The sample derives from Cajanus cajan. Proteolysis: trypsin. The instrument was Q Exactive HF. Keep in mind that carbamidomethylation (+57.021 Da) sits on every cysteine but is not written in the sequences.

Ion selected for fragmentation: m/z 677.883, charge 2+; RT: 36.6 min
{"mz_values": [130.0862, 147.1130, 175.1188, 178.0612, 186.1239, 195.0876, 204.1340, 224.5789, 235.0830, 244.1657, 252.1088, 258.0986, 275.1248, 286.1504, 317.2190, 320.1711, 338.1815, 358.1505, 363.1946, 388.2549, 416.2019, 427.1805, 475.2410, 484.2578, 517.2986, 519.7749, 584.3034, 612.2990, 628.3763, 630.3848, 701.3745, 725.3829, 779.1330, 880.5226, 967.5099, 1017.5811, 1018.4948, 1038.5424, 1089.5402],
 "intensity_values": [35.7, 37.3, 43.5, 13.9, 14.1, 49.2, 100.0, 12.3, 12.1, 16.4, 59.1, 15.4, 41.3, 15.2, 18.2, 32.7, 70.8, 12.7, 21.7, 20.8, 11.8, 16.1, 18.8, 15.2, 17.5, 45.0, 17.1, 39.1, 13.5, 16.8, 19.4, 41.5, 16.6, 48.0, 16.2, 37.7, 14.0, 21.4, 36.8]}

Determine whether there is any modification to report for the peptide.
No modifications to list.

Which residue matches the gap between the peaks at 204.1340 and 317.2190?
Measured gap 113.0850 versus residue mass 113.0841: a match to leucine or isoleucine (L/I).

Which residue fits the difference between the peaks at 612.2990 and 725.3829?
Here the gap is 113.0839, a match for leucine or isoleucine (L/I) with its residue mass of 113.0841.

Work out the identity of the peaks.
147.1130 is y1; 204.1340 is y2; 317.2190 is y3; 388.2549 is y4; 517.2986 is y5; 630.3848 is y6; 880.5226 is y8; 1017.5811 is y9; 338.1815 is b3; 475.2410 is b4; 612.2990 is b5; 725.3829 is b6; 363.1946 is b6++; 967.5099 is b8; 484.2578 is b8++; 1038.5424 is b9; 519.7749 is b9++; 130.0862 is y1-NH3; 186.1239 is y2-H2O; 320.1711 is b3-H2O; 584.3034 is a5; 275.1248 is int(HH)

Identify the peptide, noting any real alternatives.
SLHHHILEALGK
Probability correct: 0.99